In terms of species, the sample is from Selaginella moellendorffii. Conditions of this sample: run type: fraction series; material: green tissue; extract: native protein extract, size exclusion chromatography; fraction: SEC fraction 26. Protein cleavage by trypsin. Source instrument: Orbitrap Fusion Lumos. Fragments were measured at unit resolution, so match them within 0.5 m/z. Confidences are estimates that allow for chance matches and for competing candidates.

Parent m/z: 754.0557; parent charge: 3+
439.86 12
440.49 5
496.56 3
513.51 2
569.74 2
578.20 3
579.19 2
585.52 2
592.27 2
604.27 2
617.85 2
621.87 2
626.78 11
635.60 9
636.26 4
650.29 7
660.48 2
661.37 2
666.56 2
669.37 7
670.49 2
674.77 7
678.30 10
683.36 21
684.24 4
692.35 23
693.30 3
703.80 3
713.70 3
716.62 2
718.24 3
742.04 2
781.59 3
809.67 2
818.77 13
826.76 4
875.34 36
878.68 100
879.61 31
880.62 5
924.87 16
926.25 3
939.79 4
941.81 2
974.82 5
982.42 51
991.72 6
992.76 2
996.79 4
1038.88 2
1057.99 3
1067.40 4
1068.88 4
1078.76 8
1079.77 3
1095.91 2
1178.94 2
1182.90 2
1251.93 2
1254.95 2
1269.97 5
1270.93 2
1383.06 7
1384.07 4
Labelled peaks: 666.56 (y5), 781.59 (y6 +D), 878.68 (y7 +P), 439.86 (y7^2), 991.72 (y8 +I), 496.56 (y8^2), 1078.76 (y9 +S), 718.24 (y12^2 +LGW), 713.70 (b6), 826.76 (b7 +I), 939.79 (b8 +L), 996.79 (b9 +G), 1182.90 (b10 +W), 592.27 (b10^2), 1269.97 (b11 +S), 635.60 (b11^2), 1383.06 (b12 +I), 692.35 (b12^2), 1057.99 (b18^2), 1251.93 (b11-18), 626.78 (b11-18^2), 683.36 (b12-18^2), 879.61 (y7 iso1), 992.76 (y8 iso1), 1079.77 (y9 iso1), 1270.93 (b11 iso1), 1384.07 (b12 iso1)
Best hit: LKENLDILGWSIPDEDFQK (very high, 99%)
Molecular formula: C103H158N24O33
Error: +1.3 ppm
Matched intensity: 56%
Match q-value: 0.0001